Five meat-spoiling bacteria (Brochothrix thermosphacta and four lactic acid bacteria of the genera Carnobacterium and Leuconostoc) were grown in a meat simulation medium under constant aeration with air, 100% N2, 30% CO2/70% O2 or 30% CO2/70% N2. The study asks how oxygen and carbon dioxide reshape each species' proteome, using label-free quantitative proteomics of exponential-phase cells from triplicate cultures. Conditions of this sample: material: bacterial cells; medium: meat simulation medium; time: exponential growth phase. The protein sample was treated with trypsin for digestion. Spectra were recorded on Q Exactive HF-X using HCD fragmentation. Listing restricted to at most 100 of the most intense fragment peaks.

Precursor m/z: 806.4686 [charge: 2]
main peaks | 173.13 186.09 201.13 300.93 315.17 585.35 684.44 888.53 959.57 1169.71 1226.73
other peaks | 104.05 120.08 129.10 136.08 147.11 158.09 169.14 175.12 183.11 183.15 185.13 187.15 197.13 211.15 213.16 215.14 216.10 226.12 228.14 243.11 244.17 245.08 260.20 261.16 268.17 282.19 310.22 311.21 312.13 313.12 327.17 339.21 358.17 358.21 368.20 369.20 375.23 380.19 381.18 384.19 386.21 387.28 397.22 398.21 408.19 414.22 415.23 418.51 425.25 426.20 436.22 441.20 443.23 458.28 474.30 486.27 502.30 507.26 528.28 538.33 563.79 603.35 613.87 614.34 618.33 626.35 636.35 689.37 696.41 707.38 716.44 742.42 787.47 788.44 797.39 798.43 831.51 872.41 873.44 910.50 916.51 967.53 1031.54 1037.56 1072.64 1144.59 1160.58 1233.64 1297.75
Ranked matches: {"SLNAGPLAGFPLVDLK": "99%"}
Modifications: none
Formula: C75H122N18O21
Calculated monoisotopic mass: 1610.9032 Da
Intensity explained: 64%
Cleavages seen: 12 of 15
Precursor neutral mass: 1610.923 Da
Cleavage: one end was not made by the enzyme
Assignments:
imm. F	120.08
y1-18	129.10
y1	147.11
int NA-28	158.09
a2	173.13
b2-18	183.11
int PL-28	183.15
int LA	185.13
int NA	186.09
b2	201.13
int PL	211.15
int LV	213.16
int AGP	226.12
int LN	228.14
int NAG	243.11
y2	260.20
int GPL	268.17
int PLA	282.19
int PLV	310.22
b3	315.17
int AGPL	339.21
a4	358.21
b4-18	368.20
y3	375.23
b4	386.21
a5	415.23
int PLVD	425.25
b5-17	426.20
b5	443.23
y4	474.30
int PLVDL	538.33
y11^2	585.35
y12^2	613.87
b7-17	636.35
y6	684.44
b8-17	707.38
y7	831.51
y8	888.53
y9	959.57
y11	1169.71
y12	1226.73
y13	1297.75